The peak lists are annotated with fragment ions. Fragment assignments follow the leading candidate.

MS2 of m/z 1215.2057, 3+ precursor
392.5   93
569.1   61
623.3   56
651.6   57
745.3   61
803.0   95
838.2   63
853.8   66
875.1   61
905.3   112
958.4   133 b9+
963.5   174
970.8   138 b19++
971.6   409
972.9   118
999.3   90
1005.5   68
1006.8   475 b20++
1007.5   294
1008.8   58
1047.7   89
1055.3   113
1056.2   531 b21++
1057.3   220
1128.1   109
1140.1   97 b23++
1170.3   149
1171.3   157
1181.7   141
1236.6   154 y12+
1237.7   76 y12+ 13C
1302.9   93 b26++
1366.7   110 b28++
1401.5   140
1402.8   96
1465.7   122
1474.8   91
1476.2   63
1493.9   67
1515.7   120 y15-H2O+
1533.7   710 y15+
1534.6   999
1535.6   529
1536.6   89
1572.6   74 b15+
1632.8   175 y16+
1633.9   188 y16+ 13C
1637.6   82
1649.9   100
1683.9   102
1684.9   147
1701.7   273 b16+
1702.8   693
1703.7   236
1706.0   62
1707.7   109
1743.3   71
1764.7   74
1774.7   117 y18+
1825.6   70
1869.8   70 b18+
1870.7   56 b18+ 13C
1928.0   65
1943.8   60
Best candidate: LGLSLDDEDNGNEEAEPAAAVPAEPVAGTSSM[+15.9949]EQVD (60%); something unlisted (40%)
Measured neutral mass: 3642.595 Da

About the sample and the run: The sample is from Trypanosoma cruzi Dm28c. The sample: strain: Dm28c; genotype: wild type. enzyme=trypsin. MS instrument: LTQ Orbitrap XL ETD. MS2 resolution: low (0.5 m/z tolerance).